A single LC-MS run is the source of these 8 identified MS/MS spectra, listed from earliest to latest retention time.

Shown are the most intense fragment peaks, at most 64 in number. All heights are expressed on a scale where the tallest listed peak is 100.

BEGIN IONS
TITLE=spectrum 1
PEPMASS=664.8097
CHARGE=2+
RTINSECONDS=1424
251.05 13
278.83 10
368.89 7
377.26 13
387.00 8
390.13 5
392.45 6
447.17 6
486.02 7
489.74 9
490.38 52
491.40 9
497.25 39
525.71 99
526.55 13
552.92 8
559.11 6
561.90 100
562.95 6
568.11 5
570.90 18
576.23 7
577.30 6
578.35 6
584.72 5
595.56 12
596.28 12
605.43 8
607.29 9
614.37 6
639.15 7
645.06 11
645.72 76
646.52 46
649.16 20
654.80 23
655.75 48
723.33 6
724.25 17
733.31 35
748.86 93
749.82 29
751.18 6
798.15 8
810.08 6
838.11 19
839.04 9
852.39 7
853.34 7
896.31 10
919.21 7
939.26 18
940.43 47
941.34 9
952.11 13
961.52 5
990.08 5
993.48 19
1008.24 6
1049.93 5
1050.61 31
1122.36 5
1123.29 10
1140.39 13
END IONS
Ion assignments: 377.26 [y_3 +TTR], 490.38 [y_4 +I], 605.43 [y_5 +D], 733.31 [y_7 +AG], 896.31 [y_8 +Y], 993.48 [y_9 +P], 497.25 [y_9^2], 1050.61 [y_10 +G], 525.71 [y_10^2], 607.29 [y_11^2 +Y], 596.28 [b_5], 724.25 [b_7 +AG], 649.16 [b_6-18], 251.05 [a_2], 568.11 [a_5], 655.75 [prec-18^2], 491.40 [y_4 iso1]
Peptide candidates:
* DYGPYAGDITTR, probability 0.99
Calculated monoisotopic mass: 1327.6044 Da; Protein match: Large ribosomal subunit assembly factor BipA (bipA, B2UQ24)

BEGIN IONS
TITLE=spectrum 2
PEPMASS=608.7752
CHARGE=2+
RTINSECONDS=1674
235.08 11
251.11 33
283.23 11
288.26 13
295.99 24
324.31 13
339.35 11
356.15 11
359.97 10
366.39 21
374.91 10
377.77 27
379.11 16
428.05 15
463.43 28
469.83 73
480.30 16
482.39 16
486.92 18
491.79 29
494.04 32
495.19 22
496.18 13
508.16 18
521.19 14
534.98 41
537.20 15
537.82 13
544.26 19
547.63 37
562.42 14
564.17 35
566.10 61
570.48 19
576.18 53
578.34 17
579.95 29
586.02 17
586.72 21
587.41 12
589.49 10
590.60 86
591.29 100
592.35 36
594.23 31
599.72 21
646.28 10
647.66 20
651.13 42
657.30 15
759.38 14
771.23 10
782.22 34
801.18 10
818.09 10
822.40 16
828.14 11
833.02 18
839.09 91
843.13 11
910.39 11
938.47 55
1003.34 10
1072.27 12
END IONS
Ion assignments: 537.20 [y_4], 651.13 [y_5 +N], 782.22 [y_6 +M], 839.09 [y_7 +G], 938.47 [y_8 +V], 469.83 [y_8^2], 566.10 [b_5], 359.97 [b_3-18], 251.11 [a_2], 599.72 [prec-18^2]
Peptide candidates:
* DYVGMNFTNR, probability 0.99
Calculated monoisotopic mass: 1215.5343 Da; Protein match: Uncharacterized protein (Amuc_1412, B2UKW2)

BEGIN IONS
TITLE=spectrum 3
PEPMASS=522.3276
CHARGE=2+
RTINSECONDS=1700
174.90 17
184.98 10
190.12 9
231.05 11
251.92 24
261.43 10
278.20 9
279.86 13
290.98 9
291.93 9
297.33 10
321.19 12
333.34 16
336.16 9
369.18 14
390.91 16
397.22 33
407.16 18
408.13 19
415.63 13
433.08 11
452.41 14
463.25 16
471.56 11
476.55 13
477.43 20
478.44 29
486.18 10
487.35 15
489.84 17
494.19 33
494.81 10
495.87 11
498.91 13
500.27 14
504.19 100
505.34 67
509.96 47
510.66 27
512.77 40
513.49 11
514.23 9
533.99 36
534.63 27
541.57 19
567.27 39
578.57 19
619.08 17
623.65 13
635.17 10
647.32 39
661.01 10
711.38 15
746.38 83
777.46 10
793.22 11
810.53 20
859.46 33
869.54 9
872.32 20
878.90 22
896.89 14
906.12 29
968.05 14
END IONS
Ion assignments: 333.34 [y_3 +SVK], 533.99 [y_6 +GGS], 647.32 [y_7 +I], 746.38 [y_8 +V], 859.46 [y_9 +I], 184.98 [b_2 +AL], 397.22 [b_4 +IV], 567.27 [b_6 +IG], 711.38 [b_8 +GS], 369.18 [a_4], 513.49 [prec-18^2]
Peptide candidates:
* ALIVIGGSSVK, probability 0.99
Calculated monoisotopic mass: 1042.6386 Da; Protein match: Iron-containing alcohol dehydrogenase (Amuc_1911, B2UNK9)

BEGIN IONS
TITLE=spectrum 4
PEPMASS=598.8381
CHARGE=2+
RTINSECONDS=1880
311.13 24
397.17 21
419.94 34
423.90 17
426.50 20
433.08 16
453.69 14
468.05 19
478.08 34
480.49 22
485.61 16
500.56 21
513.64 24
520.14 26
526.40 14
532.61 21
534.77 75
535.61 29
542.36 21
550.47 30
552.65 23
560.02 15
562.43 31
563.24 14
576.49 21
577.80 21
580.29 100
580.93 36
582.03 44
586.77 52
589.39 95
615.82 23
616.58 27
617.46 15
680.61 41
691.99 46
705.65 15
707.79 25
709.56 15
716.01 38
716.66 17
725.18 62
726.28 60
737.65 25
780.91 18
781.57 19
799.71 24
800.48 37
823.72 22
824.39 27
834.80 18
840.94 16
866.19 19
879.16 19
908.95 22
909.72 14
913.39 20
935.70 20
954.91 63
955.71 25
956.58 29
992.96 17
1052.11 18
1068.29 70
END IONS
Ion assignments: 580.29 [y_6], 800.48 [y_8 +YG], 913.39 [y_9 +L], 397.17 [b_4], 542.36 [b_5-18]
Peptide candidates:
* VALLYGGVGYGK, probability 0.98
Calculated monoisotopic mass: 1195.6601 Da; Protein match: DEAD/DEAH box helicase domain protein (Amuc_2025, B2UP64)

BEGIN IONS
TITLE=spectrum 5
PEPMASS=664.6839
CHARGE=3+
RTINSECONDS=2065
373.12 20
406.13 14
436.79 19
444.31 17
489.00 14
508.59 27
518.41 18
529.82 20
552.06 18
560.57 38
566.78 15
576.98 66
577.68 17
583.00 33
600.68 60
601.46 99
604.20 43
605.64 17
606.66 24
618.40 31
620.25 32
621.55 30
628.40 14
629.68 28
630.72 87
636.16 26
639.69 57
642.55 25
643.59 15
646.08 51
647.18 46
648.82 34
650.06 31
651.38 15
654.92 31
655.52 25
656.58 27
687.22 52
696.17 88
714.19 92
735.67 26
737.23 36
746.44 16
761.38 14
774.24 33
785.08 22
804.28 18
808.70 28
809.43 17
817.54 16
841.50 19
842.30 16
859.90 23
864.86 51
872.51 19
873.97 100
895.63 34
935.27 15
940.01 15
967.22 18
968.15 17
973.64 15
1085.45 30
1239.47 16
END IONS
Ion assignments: 601.46 [y_5], 714.19 [y_6 +L], 872.51 [y_8 +SA], 436.79 [y_8^2], 583.00 [y_10^2 +YE], 873.97 [y_15^2], 618.40 [b_6], 604.20 [b_11^2], 552.06 [b_10-18^2], 639.69 [y_11^2 or b_12^2]
Peptide candidates:
* SSAPFKPLYESALPVEEK, probability 0.90
Calculated monoisotopic mass: 1991.0252 Da; Protein match: Formate--tetrahydrofolate ligase (fhs, B2UN63)

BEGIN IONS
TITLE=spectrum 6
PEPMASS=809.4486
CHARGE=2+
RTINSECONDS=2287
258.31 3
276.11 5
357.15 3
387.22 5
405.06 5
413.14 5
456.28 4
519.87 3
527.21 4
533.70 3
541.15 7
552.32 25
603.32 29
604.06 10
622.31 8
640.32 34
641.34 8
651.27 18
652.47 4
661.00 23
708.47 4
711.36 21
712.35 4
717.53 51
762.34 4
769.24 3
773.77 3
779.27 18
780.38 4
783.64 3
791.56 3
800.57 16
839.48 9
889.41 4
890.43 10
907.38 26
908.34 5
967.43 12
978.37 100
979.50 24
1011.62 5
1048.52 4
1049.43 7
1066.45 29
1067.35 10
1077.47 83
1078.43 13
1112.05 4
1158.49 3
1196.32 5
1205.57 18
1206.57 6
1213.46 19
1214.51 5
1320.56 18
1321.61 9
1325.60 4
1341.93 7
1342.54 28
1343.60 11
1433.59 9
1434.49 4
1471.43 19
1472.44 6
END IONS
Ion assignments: 276.11 [y_2 +EK], 405.06 [y_3 +E], 552.32 [y_4 +F], 651.27 [y_5 +V], 779.27 [y_6 +Q], 907.38 [y_7 +Q], 978.37 [y_8 +A], 1077.47 [y_9 +V], 1205.57 [y_10 +K], 603.32 [y_10^2], 1320.56 [y_11 +D], 661.00 [y_11^2], 1433.59 [y_12 +I], 717.53 [y_12^2], 773.77 [y_13^2 +I], 413.14 [b_4], 541.15 [b_5 +K], 640.32 [b_6 +V], 711.36 [b_7 +A], 839.48 [b_8 +Q], 967.43 [b_9 +Q], 1066.45 [b_10 +V], 533.70 [b_10^2], 1213.46 [b_11 +F], 1342.54 [b_12 +E], 387.22 [y_3-18], 762.34 [y_6-17], 889.41 [y_7-18], 622.31 [b_6-18], 1048.52 [b_10-18], 1049.43 [b_10-17], 1325.60 [b_12-17], 800.57 [prec-18^2], 641.34 [b_6 iso1], 652.47 [y_5 iso1], 712.35 [b_7 iso1], 780.38 [y_6 iso1], 908.34 [y_7 iso1], 979.50 [y_8 iso1], 1067.35 [b_10 iso1], 1078.43 [y_9 iso1], 1206.57 [y_10 iso1], 1214.51 [b_11 iso1], 1321.61 [y_11 iso1], 1343.60 [b_12 iso1], 1434.49 [y_12 iso1]
Peptide candidates:
* AIIDKVAQQVFEEK, probability 0.99
Calculated monoisotopic mass: 1616.8774 Da; Protein match: Pyruvate, phosphate dikinase (Amuc_1974, B2UNS1)

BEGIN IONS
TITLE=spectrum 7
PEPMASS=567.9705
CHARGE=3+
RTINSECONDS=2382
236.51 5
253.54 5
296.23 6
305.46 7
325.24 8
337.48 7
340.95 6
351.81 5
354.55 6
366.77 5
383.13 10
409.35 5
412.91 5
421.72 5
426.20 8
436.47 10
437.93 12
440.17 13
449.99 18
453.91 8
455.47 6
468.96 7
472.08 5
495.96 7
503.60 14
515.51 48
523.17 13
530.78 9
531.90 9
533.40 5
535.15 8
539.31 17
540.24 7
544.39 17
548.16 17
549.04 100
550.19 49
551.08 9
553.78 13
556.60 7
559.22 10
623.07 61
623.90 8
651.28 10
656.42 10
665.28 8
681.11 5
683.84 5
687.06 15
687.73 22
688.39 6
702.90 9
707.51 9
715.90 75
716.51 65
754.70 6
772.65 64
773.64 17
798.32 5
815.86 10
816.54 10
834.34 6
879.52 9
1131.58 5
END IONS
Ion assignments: 523.17 [y_9^2], 1131.58 [y_10 +S], 623.07 [y_11^2 +I], 687.73 [y_12^2 +E], 715.90 [y_13^2 +G], 772.65 [y_14^2 +L], 515.51 [y_14^3], 815.86 [y_15^2 +S], 544.39 [y_15^3], 440.17 [b_5-18], 798.32 [b_9-18]
Peptide candidates:
* ASLGEISSALEKHFGR, probability 0.99
Calculated monoisotopic mass: 1700.8846 Da; Protein match: methylmalonyl-CoA mutase (Amuc_1983, B2UNS8)

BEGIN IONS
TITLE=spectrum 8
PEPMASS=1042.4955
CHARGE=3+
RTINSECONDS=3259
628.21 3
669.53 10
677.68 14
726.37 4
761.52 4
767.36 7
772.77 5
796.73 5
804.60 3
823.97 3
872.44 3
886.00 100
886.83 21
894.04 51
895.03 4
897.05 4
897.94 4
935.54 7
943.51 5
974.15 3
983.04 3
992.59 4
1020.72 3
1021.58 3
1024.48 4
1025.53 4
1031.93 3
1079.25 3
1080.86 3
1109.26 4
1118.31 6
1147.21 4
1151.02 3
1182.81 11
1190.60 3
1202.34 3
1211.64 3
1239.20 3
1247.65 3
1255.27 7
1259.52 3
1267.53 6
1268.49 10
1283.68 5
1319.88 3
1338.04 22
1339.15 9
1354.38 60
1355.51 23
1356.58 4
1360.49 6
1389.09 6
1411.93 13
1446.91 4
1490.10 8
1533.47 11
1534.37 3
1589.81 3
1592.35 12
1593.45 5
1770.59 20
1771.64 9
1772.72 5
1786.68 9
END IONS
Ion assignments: 761.52 [y_8], 1533.47 [y_16], 767.36 [y_16^2], 823.97 [y_17^2 +L], 1190.60 [y_23^2], 983.04 [b_17^2], 1182.81 [b_21^2], 1211.64 [b_22^2 +G], 1268.49 [b_23^2 +L], 1389.09 [b_26^2 +NAG], 1446.91 [b_27^2 +D], 1490.10 [b_28^2 +S], 872.44 [y_9-18], 1534.37 [y_16 iso1]
Peptide candidates:
* DGQWMKVEDDQFLPGFASALEGLNAGDSK, probability 0.99
Calculated monoisotopic mass: 3124.4448 Da; Protein match: Trigger factor (tig, B2UQZ3)

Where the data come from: The material is from Akkermansia muciniphila ATCC BAA-835. The study asks whether Akkermansia muciniphila can grow on human milk and degrade human milk oligosaccharides using its mucin-degrading enzymes. Label-free proteomics compared cells grown in basal medium with purified mucin (15 h) against cells grown with 10% human milk (48 h), with 4 biological replicates each and each gel lane cut into three slices. Cell pellets lysed in SDS/DTT buffer by sonication; 40 µg protein run on a Bis-Tris gel, each lane cut into 3 slices, in-gel trypsin digestion; nLC-MS/MS on LTQ-Orbitrap XL, MaxQuant label-free quantification. Conditions of this sample: strain: Muc T (ATCC BAA-835); material: cells; genotype: wild type; medium: basal medium with 0.5% purified mucin; time: 15 h. Proteins were digested with trypsin. MS2 fragmentation method: CID. Fragment m/z values are accurate only to about 0.5.